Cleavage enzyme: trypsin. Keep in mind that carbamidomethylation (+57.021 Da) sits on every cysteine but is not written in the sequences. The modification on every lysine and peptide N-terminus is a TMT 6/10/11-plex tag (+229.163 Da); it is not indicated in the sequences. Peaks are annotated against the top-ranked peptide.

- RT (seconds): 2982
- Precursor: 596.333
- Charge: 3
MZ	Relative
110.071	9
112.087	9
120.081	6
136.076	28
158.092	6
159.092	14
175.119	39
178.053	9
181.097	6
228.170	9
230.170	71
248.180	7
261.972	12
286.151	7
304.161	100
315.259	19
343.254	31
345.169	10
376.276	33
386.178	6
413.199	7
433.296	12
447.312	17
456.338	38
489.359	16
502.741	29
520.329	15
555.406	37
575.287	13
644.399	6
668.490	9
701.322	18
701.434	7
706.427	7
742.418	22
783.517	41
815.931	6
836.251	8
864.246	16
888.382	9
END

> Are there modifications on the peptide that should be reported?
No, nothing to report.

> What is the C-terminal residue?
Residue: arginine (R).

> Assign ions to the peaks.
175.119 (y1), 304.161 (y2), 575.287 (y4), 345.169 (y5++), 502.741 (y8++), 343.254 (b1), 456.338 (b2), 555.406 (b3), 668.490 (b4), 783.517 (b5), 742.418 (b11++), 158.092 (y1-NH3), 286.151 (y2-H2O), 888.382 (y7-NH3), 315.259 (a1), 386.178 (int. NRD), 112.087 (imm R-NH3), 230.170 (cleaved tag)

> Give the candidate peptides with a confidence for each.
1) IIVIDVSENRDER - firm

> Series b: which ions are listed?
b1, b2, b3, b4, b5 and b11.

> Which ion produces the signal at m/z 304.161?
The signal at m/z 304.161 corresponds to y2, namely the last 2 residues (ER), charge 1+.

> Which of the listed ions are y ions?
y1, y2, y4, y5 and y8.